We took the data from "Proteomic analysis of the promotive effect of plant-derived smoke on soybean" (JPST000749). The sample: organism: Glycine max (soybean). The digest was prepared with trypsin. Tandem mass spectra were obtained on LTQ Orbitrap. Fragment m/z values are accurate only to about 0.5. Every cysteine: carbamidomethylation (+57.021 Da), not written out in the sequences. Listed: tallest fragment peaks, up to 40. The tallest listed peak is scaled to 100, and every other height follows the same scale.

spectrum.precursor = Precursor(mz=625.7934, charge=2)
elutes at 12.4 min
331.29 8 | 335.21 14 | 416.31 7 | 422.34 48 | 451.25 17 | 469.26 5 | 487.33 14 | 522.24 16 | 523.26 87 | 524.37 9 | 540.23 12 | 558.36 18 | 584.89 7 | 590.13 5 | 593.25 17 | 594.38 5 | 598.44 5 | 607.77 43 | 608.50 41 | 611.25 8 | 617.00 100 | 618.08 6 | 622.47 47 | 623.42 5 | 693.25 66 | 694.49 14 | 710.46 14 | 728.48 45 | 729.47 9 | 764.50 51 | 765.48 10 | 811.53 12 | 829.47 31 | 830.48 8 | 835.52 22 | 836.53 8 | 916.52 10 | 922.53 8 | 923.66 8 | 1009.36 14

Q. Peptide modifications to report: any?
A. None to report.

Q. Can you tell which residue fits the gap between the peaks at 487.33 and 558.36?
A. Gap 71.03: alanine (A), residue mass 71.04.

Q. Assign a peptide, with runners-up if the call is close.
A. GPSSSAAAVTSCR
Conf.: very strong
Alternatives: none in contention

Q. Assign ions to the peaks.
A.
335.21,y2
416.31,b5
422.34,y3
469.26,b6-H2O
487.33,b6
523.26,y4
524.37,y4+i
558.36,b7
617.00,prec-H2O^2
622.47,y5
623.42,y5+i
693.25,y6
710.46,b9-H2O
728.48,b9
729.47,b9+i
764.50,y7
765.48,y7+i
811.53,b10-H2O
829.47,b10
830.48,b10+i
835.52,y8
836.53,y8+i
916.52,b11
922.53,y9

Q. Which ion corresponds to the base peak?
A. Peak at m/z 617.00, assigned prec-H2O^2: the whole peptide after loss of water.